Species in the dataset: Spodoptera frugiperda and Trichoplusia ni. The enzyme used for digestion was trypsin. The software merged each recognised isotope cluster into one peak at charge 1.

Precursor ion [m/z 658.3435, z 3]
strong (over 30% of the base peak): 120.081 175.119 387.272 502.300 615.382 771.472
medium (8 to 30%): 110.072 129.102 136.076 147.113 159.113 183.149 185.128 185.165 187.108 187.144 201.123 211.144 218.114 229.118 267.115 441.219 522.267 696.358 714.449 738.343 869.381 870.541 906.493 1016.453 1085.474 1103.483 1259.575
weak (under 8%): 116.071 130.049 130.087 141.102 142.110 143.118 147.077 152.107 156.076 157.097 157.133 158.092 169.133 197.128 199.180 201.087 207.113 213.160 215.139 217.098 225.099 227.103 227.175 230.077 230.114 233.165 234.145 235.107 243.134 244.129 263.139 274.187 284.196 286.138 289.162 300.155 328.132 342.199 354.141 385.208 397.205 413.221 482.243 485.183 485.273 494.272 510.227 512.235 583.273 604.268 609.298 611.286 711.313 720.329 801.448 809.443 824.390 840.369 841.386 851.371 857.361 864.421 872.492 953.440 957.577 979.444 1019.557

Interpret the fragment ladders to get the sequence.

The neutral mass is 1972.009 Da for the 3+ precursor at m/z 658.3435.

We read the y series from the C-terminus, starting from water plus a proton (19.018):
y1 175.119: +156.101 = R
y2 274.187: +99.068 = V
y3 387.272: +113.085 = L/I
y4 502.300: +115.028 = D
y5 615.382: +113.082 = L/I
y6 714.449: +99.067 = V
y7 771.472: +57.023 = G
y8 870.541: +99.069 = V
y9 957.577: +87.036 = S
Gap from the last y ion to MH+: 1015.44 = a gap, not read here

The b-ion series, read from the N-terminus, with a start of 1.007 (one proton):
b2 229.118: +228.111 = a gap that may be D + L/I, or E + V, or M + P (this step gives no order)
b3 286.138: +57.020 = G
b4 385.208: +99.070 = V
b5 522.267: +137.059 = H
b6 609.298: +87.031 = S
b7 738.343: +129.045 = E
b8 869.381: +131.038 = M
b9 1016.453: +147.072 = F
b10 1103.483: +87.030 = S
b? 1259.575: +156.092 = a gap that may be R, or G + V (this step gives no order)

These steps get as far as {228.111}GVHSEMFSVGVLDLVR, leaving the gaps open. Each L may be isoleucine.

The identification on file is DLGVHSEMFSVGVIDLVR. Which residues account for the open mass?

DL weighs 228.111, for the gap of 228.111.
Its calculated mass is 1972.009 Da, and the precursor gives 1972.009.

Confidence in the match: high, 99%
Identified fragments: H immonium 110.07, F immonium 120.08, GV-CO internal 129.10, GV internal 157.10, y1-NH3 158.09, SV-CO internal 159.11, y1 175.12, VI-CO internal 185.17, SV internal 187.11, a2 201.12, FS-CO internal 207.11, VI internal 213.16, FS-H2O internal 217.10, HS internal 225.10, b2 229.12, FS internal 235.11, SVG internal 244.13, y2 274.19, b3 286.14, HSE internal 354.14, b4 385.21, y3 387.27, HSEM internal 485.18, y4-NH3 485.27, a5 494.27, y4 502.30, b5 522.27, b6 609.30, y5 615.38, y6 714.45, b7-H2O 720.33, b7 738.34, y7 771.47, a8 841.39, b8-H2O 851.37, b8 869.38, y8 870.54, y9 957.58, b9 1016.45, b10-H2O 1085.47, b10 1103.48, b12 1259.58